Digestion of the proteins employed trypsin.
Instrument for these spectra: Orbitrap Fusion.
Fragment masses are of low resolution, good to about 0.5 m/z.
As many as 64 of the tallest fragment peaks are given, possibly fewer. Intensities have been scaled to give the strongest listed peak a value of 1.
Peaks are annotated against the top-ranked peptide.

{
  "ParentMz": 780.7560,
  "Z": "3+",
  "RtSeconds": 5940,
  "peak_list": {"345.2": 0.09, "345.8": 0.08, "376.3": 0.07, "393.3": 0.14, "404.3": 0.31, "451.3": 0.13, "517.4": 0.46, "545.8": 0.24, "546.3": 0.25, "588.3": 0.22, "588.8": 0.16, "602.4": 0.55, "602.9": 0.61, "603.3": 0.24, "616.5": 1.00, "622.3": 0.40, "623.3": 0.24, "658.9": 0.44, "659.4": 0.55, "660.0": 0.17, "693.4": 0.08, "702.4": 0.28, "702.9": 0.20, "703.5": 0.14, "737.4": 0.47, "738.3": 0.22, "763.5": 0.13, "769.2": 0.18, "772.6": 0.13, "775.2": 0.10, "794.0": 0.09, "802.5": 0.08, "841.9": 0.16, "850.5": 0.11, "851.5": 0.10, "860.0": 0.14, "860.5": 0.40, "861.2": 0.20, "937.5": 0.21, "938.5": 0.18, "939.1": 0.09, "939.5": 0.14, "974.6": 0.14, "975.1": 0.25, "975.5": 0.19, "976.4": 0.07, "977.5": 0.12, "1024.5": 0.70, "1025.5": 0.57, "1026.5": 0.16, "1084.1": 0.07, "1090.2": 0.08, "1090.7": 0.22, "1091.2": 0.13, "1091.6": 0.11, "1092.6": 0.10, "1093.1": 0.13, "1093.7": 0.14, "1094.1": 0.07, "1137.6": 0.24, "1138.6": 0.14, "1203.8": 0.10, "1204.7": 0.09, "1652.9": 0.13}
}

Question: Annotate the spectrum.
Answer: 393.3 y3; 622.3 y5; 737.4 y6; 850.5 y7; 937.5 y8; 1024.5 y9; 1137.6 y10; 345.2 b3^2; 1090.7 b7; 545.8 b7^2; 1203.8 b8; 602.4 b8^2; 658.9 b9^2; 702.4 b10^2; 860.0 b13^2; 974.6 b15^2; 376.3 y3-NH3; 802.5 b4 or b12^2; 775.2 prec-H2O^3; 738.3 y6 M+1; 1025.5 y9 M+1; 1138.6 y10 M+1; 1204.7 b8 M+1

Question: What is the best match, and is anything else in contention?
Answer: [+304.2071]-RIDLSSNLISSIDNDAFR, 99%